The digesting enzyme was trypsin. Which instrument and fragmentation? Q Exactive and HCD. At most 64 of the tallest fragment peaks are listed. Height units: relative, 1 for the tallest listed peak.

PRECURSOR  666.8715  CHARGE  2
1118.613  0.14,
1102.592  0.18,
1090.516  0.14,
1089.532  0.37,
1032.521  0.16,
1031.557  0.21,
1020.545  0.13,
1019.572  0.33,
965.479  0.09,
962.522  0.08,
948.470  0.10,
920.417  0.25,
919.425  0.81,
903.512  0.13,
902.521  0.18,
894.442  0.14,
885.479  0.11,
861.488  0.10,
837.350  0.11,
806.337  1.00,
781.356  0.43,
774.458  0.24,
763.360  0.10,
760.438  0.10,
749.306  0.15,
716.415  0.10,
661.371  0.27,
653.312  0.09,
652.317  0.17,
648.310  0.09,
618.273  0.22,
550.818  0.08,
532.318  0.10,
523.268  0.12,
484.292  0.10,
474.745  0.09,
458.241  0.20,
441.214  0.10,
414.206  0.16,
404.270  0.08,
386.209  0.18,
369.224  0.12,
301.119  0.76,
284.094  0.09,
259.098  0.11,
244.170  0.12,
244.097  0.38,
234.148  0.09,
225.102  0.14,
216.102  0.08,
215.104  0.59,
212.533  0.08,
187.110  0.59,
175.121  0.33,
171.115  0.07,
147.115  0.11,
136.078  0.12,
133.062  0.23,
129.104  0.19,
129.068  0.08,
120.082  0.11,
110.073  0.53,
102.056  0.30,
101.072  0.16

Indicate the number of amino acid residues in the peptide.
12 residues.

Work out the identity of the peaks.
y1+	147.12
y2+	234.15
y4+	484.29
y6+	760.44
y7+	861.49
y8+	962.52
y9+	1019.57
y10+	1118.61
b2+	215.10
y1-H2O+	129.10
y10-H2O++	550.82
a2+	187.11
H immonium	110.07
Y immonium	136.08

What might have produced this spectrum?
DVVGTTYLHLSK
Posterior probability: 99%
Could also be: none close

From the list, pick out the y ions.
y1, y2, y4, y6, y7, y8, y9 and y10.

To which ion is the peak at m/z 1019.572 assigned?
m/z 1019.572 is assigned as y9+, that is, the last 9 residues (GTTYLHLSK), charge 1+.

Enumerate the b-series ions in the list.
b2.